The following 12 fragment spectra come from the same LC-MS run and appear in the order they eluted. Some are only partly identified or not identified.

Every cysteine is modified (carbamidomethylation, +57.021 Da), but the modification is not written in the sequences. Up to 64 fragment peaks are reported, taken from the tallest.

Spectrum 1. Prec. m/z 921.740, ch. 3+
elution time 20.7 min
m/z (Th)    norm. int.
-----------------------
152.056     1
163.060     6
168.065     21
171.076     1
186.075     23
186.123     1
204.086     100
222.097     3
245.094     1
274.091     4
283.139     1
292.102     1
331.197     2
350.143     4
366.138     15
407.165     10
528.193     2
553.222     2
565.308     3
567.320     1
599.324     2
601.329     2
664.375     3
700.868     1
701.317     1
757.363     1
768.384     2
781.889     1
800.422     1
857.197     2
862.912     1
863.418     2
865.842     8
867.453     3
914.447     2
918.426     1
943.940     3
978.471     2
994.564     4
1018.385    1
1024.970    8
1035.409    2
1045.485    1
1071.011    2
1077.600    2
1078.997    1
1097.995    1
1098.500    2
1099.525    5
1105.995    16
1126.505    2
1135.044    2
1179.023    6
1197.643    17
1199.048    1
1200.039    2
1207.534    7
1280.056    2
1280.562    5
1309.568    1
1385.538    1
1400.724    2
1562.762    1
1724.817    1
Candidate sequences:
1. NVTLHVPSK carrying about 1769 Da of N-glycan of unsettled composition, high
Fragment assignments: {"168.065": "ox HexNAc-2H2O", "186.075": "ox HexNAc-H2O", "186.123": "a2+", "204.086": "ox HexNAc", "331.197": "y3+", "366.138": "ox HexHexNAc", "528.193": "ox Hex2HexNAc", "565.308": "b5+", "567.320": "y5+", "599.324": "Y1++", "664.375": "b6+", "700.868": "Y2++", "781.889": "Y3++", "862.912": "Y4++", "863.418": "Y4++ iso1", "943.940": "Y5++", "994.564": "Y0+", "1197.643": "Y1+", "1400.724": "Y2+", "1562.762": "Y3+", "1724.817": "Y4+"}

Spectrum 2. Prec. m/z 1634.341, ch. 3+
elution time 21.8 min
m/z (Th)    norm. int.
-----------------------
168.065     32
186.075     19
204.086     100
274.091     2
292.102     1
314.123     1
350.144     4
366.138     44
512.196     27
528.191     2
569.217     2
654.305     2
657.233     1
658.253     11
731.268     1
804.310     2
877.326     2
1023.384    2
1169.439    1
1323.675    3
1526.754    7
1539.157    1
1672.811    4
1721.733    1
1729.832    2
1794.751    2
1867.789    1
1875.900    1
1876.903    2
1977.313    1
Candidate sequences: no peptide assigned

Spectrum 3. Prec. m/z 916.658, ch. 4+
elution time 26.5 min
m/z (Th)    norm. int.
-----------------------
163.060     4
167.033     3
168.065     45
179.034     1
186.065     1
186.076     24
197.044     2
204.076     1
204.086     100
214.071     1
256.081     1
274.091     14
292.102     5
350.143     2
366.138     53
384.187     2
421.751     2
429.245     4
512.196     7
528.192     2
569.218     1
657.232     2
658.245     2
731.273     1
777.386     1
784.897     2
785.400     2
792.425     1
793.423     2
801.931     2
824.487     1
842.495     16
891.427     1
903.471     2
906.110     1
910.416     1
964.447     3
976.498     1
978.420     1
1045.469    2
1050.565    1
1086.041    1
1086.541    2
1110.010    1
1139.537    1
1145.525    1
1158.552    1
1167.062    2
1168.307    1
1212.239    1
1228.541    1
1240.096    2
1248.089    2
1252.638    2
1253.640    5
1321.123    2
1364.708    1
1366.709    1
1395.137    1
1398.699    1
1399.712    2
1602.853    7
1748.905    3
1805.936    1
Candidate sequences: no reliable match

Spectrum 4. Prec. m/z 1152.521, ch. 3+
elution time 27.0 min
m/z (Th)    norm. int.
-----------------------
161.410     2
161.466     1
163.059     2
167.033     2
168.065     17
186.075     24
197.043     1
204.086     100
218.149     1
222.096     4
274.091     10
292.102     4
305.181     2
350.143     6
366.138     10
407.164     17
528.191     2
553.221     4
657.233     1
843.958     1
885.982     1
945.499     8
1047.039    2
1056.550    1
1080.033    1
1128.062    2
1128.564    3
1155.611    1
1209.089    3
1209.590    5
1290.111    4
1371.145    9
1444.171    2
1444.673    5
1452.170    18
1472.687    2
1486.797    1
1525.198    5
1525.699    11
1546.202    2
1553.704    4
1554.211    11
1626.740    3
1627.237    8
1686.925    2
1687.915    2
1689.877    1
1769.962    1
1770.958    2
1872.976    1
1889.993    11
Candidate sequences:
1. VTVRPGESVMVNISAK carrying about 1769 Da of N-glycan of unsettled composition, high
Fragment assignments: {"168.065": "ox HexNAc-2H2O", "186.075": "ox HexNAc-H2O", "204.086": "ox HexNAc", "218.149": "y2+", "305.181": "y3+", "366.138": "ox HexHexNAc", "528.191": "ox Hex2HexNAc", "843.958": "Y0++", "945.499": "Y1++", "1047.039": "Y2++", "1056.550": "b10+", "1128.062": "Y3++", "1128.564": "Y3++ iso1", "1155.611": "b11+", "1209.089": "Y4++", "1209.590": "Y4++ iso1", "1290.111": "Y5++", "1486.797": "y14+", "1686.925": "Y0+", "1687.915": "Y0+ iso1", "1889.993": "Y1+"}

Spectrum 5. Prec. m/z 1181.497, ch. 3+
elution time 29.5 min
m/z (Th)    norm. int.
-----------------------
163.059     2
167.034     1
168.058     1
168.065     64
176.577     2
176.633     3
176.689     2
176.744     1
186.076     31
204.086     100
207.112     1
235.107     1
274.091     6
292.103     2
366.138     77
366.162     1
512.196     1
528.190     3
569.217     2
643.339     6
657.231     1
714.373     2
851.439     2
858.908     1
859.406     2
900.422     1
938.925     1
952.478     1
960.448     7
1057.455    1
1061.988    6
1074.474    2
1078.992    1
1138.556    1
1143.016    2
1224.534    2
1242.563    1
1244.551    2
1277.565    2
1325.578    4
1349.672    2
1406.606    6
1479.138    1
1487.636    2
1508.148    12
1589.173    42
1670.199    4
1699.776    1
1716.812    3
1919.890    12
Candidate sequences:
1. SFMVNWTHAPGNVEK with an N-glycan of about 1826 Da, composition not settled, high
Fragment assignments: {"168.065": "ox HexNAc-2H2O", "186.076": "ox HexNAc-H2O", "204.086": "ox HexNAc", "207.112": "a2+", "235.107": "b2+", "366.138": "ox HexHexNAc", "528.190": "ox Hex2HexNAc", "643.339": "y6+", "714.373": "y7+", "851.439": "y8+", "858.908": "Y0++", "859.406": "Y0++ iso1", "952.478": "y9+", "960.448": "Y1++", "1057.455": "b9-NH3+", "1061.988": "Y2++", "1074.474": "b9+", "1138.556": "y10+", "1143.016": "Y3++", "1716.812": "Y0+", "1919.890": "Y1+"}

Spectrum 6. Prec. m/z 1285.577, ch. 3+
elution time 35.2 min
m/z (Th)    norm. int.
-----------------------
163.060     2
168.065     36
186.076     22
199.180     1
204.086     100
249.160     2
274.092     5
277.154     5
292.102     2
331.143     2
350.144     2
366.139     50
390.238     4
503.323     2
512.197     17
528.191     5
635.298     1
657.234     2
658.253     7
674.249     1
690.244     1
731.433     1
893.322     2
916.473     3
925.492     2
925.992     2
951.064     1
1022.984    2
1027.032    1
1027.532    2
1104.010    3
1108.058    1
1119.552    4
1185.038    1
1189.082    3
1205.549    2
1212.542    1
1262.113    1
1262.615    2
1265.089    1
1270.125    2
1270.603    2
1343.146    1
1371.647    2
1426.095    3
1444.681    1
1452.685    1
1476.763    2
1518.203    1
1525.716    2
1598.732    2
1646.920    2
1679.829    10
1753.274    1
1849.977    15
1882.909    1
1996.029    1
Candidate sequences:
1. YIIILDPAISGNETK plus an N-glycan near 2206 Da; its composition is open, taking the precursor as the M+2 isotope peak, high
Fragment assignments: {"168.065": "ox HexNAc-2H2O", "186.076": "ox HexNAc-H2O", "204.086": "ox HexNAc", "249.160": "a2+", "274.092": "ox NeuAc-H2O", "277.154": "b2+", "292.102": "ox NeuAc", "366.139": "ox HexHexNAc", "390.238": "b3+", "503.323": "b4+", "512.197": "ox HexHexNAcFuc", "528.191": "ox Hex2HexNAc", "635.298": "y6+", "657.234": "ox HexHexNAcNeuAc", "731.433": "b6+", "916.473": "y9+", "925.492": "Y1++", "925.992": "Y1++ iso1", "1027.032": "Y2++", "1027.532": "Y2++ iso1", "1108.058": "Y3++", "1189.082": "Y4++", "1849.977": "Y1+", "1996.029": "Y1+Fuc+"}

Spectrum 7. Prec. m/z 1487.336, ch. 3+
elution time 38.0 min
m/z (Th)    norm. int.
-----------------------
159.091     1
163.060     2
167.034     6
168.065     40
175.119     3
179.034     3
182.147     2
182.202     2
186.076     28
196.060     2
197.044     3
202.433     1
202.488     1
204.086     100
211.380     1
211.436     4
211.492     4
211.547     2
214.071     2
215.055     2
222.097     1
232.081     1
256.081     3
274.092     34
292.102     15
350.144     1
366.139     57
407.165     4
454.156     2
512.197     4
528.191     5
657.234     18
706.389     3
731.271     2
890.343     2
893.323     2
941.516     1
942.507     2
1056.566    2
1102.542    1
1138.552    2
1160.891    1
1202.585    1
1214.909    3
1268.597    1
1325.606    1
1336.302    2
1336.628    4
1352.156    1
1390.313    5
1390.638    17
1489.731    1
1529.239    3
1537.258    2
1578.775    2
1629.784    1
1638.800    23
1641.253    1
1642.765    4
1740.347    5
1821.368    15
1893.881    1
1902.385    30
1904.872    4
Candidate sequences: none found

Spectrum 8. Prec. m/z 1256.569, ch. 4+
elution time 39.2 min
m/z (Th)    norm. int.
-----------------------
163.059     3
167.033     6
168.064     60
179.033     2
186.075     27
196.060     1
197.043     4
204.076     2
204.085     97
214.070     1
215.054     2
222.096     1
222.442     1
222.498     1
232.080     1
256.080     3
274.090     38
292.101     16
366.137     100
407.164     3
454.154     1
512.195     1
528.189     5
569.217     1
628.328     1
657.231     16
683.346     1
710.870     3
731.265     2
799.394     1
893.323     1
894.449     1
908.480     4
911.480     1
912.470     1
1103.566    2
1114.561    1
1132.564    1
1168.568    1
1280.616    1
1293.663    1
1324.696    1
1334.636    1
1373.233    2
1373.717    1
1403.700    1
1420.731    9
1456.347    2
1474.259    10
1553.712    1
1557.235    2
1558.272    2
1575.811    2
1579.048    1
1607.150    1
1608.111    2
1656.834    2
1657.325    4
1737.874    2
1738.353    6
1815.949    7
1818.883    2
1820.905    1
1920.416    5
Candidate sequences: unassigned

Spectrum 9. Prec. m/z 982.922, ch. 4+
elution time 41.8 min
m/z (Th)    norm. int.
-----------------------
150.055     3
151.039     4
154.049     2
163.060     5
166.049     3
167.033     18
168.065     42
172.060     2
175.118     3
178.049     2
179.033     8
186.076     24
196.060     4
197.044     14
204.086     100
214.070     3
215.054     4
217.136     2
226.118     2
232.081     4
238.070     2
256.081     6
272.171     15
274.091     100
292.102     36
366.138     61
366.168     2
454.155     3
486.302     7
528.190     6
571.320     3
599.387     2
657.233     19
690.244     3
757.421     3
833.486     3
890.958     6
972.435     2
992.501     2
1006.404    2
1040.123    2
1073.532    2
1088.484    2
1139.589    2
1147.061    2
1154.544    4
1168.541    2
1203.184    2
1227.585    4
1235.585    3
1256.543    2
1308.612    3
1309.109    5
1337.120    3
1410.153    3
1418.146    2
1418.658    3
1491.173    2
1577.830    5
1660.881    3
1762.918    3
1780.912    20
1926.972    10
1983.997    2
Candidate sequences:
1. MIEN[Glycan:HexNAc4Hex5Fuc1NeuAc2]GSLSFLPTLR, high
Fragment assignments: {"168.065": "ox HexNAc-2H2O", "175.118": "y1+", "186.076": "ox HexNAc-H2O", "204.086": "ox HexNAc", "217.136": "a2+", "274.091": "ox NeuAc-H2O", "292.102": "ox NeuAc", "366.138": "ox HexHexNAc", "486.302": "y4+", "528.190": "ox Hex2HexNAc", "599.387": "y5+", "657.233": "ox HexHexNAcNeuAc", "833.486": "y7+", "890.958": "Y1++", "992.501": "Y2++", "1073.532": "Y3++", "1154.544": "Y4++", "1235.585": "Y5++", "1577.830": "Y0+", "1780.912": "Y1+", "1926.972": "Y1+Fuc+", "1983.997": "Y2+"}

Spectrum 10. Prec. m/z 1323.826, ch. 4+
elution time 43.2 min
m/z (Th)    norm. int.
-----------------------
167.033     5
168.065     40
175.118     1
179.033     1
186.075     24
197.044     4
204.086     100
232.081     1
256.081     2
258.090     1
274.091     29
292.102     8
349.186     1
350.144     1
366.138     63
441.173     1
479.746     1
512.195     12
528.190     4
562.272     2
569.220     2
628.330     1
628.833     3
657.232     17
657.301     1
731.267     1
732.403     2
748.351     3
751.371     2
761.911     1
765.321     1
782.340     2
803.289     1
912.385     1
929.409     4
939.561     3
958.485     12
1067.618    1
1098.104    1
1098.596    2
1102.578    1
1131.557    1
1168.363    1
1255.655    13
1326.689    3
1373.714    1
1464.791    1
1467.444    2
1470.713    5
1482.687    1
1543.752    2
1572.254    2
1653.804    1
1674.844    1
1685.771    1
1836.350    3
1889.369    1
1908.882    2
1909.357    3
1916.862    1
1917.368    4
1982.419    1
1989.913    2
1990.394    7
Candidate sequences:
1. NPNNDQVFPN[Glycan:HexNAc5Hex5Fuc1NeuAc2]GTLAPSIPIWGGSWR selected as M+1, high
Fragment assignments: {"168.065": "ox HexNAc-2H2O", "175.118": "y1+", "186.075": "ox HexNAc-H2O", "204.086": "ox HexNAc", "274.091": "ox NeuAc-H2O", "292.102": "ox NeuAc", "366.138": "ox HexHexNAc", "441.173": "internal-PNND", "479.746": "y8++", "512.195": "ox HexHexNAcFuc", "528.190": "ox Hex2HexNAc", "562.272": "y5+", "628.330": "y11++", "628.833": "y11++ iso1", "657.232": "ox HexHexNAcNeuAc", "748.351": "y6+", "761.911": "y14-H2O++", "782.340": "b7+", "912.385": "b8-NH3+", "929.409": "b8+", "958.485": "y8+", "1255.655": "y11+", "1326.689": "y12+", "1470.713": "Y1++", "1482.687": "b14+", "1543.752": "Y1+Fuc++", "1572.254": "Y2++"}

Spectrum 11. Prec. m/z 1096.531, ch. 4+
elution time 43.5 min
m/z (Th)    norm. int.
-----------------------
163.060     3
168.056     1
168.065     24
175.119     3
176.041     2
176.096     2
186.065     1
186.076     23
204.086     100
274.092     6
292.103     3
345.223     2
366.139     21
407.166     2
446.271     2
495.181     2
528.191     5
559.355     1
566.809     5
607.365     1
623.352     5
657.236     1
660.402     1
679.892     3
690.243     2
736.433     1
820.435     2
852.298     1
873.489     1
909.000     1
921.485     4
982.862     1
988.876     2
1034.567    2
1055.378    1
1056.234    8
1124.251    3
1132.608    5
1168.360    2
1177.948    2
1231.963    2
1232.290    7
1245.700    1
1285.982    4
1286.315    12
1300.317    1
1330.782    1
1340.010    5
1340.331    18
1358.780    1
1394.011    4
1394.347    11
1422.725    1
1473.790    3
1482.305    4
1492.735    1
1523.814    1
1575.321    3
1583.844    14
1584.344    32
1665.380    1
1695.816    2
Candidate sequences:
1. LSLHRPALEDLLLGSEANLTCTLTGLR carrying about 1420 Da of N-glycan of unsettled composition, high
Fragment assignments: {"168.065": "ox HexNAc-2H2O", "175.119": "y1+", "186.076": "ox HexNAc-H2O", "204.086": "ox HexNAc", "345.223": "y3+", "366.139": "ox HexHexNAc", "446.271": "y4+", "528.191": "ox Hex2HexNAc", "559.355": "y5+", "566.809": "b10++", "607.365": "b5+", "623.352": "b11++", "660.402": "y6+", "679.892": "b12++", "736.433": "b13++", "820.435": "y7+", "921.485": "y8+", "1034.567": "y9+", "1056.234": "Y1+++", "1132.608": "b10+", "1177.948": "Y3+++", "1231.963": "Y4+++", "1232.290": "Y4+++ iso1", "1245.700": "b11+", "1285.982": "Y5+++", "1286.315": "Y5+++ iso1", "1330.782": "a12+", "1358.780": "b12+", "1482.305": "Y0++", "1492.735": "y14+", "1583.844": "Y1++", "1584.344": "Y1++ iso1"}

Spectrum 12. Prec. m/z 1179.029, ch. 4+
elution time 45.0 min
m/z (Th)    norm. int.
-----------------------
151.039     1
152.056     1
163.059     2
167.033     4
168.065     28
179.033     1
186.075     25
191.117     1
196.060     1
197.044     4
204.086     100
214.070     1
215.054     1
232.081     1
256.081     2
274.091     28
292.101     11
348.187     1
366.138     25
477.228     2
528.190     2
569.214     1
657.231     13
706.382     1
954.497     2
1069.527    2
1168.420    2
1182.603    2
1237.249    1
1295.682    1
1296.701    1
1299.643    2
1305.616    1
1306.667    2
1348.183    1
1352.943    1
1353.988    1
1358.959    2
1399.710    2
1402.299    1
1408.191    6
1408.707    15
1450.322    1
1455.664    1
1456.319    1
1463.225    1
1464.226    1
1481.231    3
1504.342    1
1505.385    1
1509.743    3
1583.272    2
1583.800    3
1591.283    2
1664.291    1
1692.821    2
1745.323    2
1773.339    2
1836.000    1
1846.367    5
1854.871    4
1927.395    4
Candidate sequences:
1. AFEN[Glycan:HexNAc5Hex4Fuc1NeuAc1]VTDLQWLILDHNLLENSK, high
Fragment assignments: {"168.065": "ox HexNAc-2H2O", "186.075": "ox HexNAc-H2O", "191.117": "a2+", "204.086": "ox HexNAc", "274.091": "ox NeuAc-H2O", "292.101": "ox NeuAc", "348.187": "y3+", "366.138": "ox HexHexNAc", "477.228": "y4+", "528.190": "ox Hex2HexNAc", "657.231": "ox HexHexNAcNeuAc", "954.497": "y8+", "1069.527": "y9+", "1182.603": "y10+", "1295.682": "y11+", "1299.643": "b11-H2O+", "1306.667": "Y0++", "1408.191": "Y1++", "1481.231": "Y1+Fuc++", "1509.743": "Y2++", "1836.000": "y15+"}

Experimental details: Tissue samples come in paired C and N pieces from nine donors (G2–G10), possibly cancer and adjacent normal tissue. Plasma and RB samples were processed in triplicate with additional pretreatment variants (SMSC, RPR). The protease used was trypsin. Fragmented by HCD.